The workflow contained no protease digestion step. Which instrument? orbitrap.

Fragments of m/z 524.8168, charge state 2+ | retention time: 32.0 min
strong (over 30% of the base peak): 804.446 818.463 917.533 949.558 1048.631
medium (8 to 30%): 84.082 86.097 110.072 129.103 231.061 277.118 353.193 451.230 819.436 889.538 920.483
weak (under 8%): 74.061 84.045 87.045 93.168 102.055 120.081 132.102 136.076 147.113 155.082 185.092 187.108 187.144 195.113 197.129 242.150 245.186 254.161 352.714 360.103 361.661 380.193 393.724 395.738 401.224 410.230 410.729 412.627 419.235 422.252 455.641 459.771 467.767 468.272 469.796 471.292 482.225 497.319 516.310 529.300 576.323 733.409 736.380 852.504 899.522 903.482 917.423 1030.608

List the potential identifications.
VPKRDHALL
Reliability: high
Close rivals: none

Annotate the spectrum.
84.082: imm(K-NH3)
86.097: imm(L/I)
110.072: imm(H)
132.102: y1
197.129: b2
245.186: y2
393.724: b7-H2O^2
733.409: b6
804.446: b7
852.504: y7
889.538: a8
899.522: b8-H2O
917.533: b8
949.558: y8
1048.631: parent